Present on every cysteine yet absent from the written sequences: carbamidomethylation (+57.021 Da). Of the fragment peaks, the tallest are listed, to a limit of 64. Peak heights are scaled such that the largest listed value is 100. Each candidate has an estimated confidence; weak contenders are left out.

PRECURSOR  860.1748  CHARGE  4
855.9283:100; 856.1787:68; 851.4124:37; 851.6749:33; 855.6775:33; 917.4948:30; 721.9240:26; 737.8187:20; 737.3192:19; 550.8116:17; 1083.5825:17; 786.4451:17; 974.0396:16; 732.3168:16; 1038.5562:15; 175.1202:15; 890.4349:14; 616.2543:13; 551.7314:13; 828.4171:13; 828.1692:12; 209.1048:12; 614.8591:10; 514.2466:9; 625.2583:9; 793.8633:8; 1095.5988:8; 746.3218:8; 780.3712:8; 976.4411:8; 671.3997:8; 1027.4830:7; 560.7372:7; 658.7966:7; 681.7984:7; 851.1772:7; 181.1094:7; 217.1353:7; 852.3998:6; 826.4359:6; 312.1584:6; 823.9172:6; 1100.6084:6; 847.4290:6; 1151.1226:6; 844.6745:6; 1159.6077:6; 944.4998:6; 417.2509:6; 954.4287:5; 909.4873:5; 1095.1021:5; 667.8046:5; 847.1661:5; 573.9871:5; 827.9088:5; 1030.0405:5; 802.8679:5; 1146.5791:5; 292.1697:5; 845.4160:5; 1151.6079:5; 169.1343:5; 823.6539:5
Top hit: EPSLKNSNPDEIEIDFETLKPSTLRELER and a calcium ion in place of two protons (+37.947 Da), position not fixed by the fragments
Reliability: 0.40
Measured neutral mass: 3436.670 Da
Fragment annotation:
855.9283:100 [parent-NH3^4]; 856.1787:68 [parent-NH3^4 13C]; 851.4124:37 [unknown]; 851.6749:33 [unknown]; 855.6775:33 [parent-H2O^4]; 917.4948:30 [y15^2]; 721.9240:26 [y12^2]; 737.8187:20 [b13-H2O^2 13C]; 737.3192:19 [b13-H2O^2]; 550.8116:17 [y9^2]; 1083.5825:17 [y9-NH3]; 786.4451:17 [y13^2]; 974.0396:16 [y16^2]; 732.3168:16 [unknown]; 1038.5562:15 [y17^2]; 175.1202:15 [y1]; 890.4349:14 [unknown]; 616.2543:13 [b11-H2O^2]; 551.7314:13 [b10-H2O^2]; 828.4171:13 [unknown]; 828.1692:12 [unknown]; 209.1048:12 [unknown]; 614.8591:10 [y10^2]; 514.2466:9 [unknown]; 625.2583:9 [b11^2]; 793.8633:8 [b14-H2O^2]; 1095.5988:8 [y18^2 13C]; 746.3218:8 [b13^2]; 780.3712:8 [unknown]; 976.4411:8 [unknown]; 671.3997:8 [y11^2]; 1027.4830:7 [unknown]; 560.7372:7 [b10^2]; 658.7966:7 [unknown]; 681.7984:7 [b12^2]; 851.1772:7 [unknown]; 181.1094:7 [unknown]; 217.1353:7 [unknown]; 852.3998:6 [unknown]; 826.4359:6 [unknown]; 312.1584:6 [unknown]; 823.9172:6 [unknown]; 1100.6084:6 [y9]; 847.4290:6 [unknown]; 1151.1226:6 [y19-NH3^2]; 844.6745:6 [unknown]; 1159.6077:6 [unknown]; 944.4998:6 [unknown]; 417.2509:6 [y3]; 954.4287:5 [unknown]; 909.4873:5 [unknown]; 1095.1021:5 [y18^2]; 667.8046:5 [unknown]; 847.1661:5 [unknown]; 573.9871:5 [unknown]; 827.9088:5 [unknown]; 1030.0405:5 [y17-NH3^2]; 802.8679:5 [b14^2]; 1146.5791:5 [unknown]; 292.1697:5 [unknown]; 845.4160:5 [unknown]; 1151.6079:5 [unknown]; 169.1343:5 [unknown]; 823.6539:5 [unknown]

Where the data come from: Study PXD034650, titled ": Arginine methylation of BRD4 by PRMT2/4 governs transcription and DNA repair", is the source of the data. In terms of species, the sample is from Homo sapiens. Experimental condition: strain: HEK293T; material: Myc-BRD4 immunoprecipitate gel band; genotype: overexpression of Myc-BRD4. The digest was prepared with trypsin. For these measurements the instrument was Orbitrap Fusion Lumos and fragmentation was done by HCD.